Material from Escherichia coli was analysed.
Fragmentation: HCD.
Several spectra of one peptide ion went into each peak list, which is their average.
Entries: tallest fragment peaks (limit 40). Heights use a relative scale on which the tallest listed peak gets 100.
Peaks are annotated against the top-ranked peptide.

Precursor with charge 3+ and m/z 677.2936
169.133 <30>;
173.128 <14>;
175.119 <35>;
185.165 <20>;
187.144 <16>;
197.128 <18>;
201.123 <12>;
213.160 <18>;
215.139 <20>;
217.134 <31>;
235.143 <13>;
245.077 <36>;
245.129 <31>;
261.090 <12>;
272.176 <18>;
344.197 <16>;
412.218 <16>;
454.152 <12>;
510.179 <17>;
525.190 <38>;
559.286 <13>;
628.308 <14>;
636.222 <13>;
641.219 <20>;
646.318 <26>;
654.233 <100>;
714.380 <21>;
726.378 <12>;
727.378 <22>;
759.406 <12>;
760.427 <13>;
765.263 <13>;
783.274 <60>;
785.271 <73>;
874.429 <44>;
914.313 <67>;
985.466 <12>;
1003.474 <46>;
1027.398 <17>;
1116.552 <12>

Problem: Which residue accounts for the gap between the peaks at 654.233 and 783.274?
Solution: The peaks are 129.041 apart, matching glutamate (E) with residue mass 129.043.

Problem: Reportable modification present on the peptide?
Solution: Yes, it has glutathionylation on C14.

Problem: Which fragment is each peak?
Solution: y1 +R at 175.119, y3 +AC(gsh) at 654.233, y4 +E at 783.274, y5 +M at 914.313, y6 +L at 1027.398, b2 +FP at 245.129, b3 +V at 344.197, b5 +SQ at 559.286, b6 +S at 646.318, b7 +I at 759.406, b8 +D at 874.429, b9 +E at 1003.474, b10 +L at 1116.552, y3-H2O at 636.222, y4-H2O at 765.263, b6-H2O at 628.308, b9-H2O at 985.466, a2 at 217.134, internal PV-CO at 169.133, internal SI-CO at 173.128, internal PV at 197.128, internal SI at 201.123, internal DE at 245.077, internal ME at 261.090, internal PVSQ at 412.218

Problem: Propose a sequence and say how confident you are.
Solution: FPVSQSIDELMEAC(gsh)R, probability 0.90; else PFVSQSIDELMEAC(gsh)R, probability 0.05
Two adjacent residues could be the other way round.

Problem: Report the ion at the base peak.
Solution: The annotation at m/z 654.233 is y3, which stands for the last 3 residues (ACR), charge 1+.

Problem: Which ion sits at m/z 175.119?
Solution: m/z 175.119 corresponds to y1, i.e. the last residue (R), charge 1+.

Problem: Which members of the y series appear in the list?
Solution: y1, y3, y4, y5 and y6.